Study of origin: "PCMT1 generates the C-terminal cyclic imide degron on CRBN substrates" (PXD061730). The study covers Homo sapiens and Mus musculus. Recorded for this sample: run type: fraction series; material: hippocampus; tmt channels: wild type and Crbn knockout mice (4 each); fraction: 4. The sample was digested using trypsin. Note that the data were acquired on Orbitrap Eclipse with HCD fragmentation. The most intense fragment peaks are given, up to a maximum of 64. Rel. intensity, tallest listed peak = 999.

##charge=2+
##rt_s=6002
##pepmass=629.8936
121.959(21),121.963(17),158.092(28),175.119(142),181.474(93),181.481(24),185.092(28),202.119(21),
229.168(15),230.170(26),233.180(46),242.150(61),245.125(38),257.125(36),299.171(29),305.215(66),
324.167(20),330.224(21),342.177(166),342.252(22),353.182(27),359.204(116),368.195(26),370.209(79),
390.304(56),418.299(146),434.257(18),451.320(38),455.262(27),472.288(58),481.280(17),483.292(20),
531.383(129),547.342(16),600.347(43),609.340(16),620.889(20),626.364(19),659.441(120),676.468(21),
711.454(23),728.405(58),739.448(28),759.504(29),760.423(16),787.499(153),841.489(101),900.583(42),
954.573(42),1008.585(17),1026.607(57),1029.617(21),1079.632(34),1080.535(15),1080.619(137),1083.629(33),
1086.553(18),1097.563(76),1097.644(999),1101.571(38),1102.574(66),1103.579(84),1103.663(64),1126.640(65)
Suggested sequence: (tmtpro)-LLQQLPSR
Reliability: 99%
Molecular formula: C50[13C]7H100N14[15N]2O15
Theoretical neutral mass: 1257.7730 Da
Precursor error: -0.2 ppm
Bonds covered: 6 of 7
Stretches of unproven order: P6-S7
Ion assignments: y3-17 = 342.177, b4 = 787.499, b1 = 418.299, y1 = 175.119, b2 = 531.383, b3 = 659.441, y3 = 359.204, y7 = 841.489, int. LQQ = 370.209, tag ion = 305.215, y4 = 472.288, y6 = 728.405, a1 = 390.304, y5 = 600.347, b5 = 900.583, y2-17 = 245.125, a4 = 759.504, y1-17 = 158.092, y4-17 = 455.262, precursor-18^2 = 620.889, int. LQQL = 483.292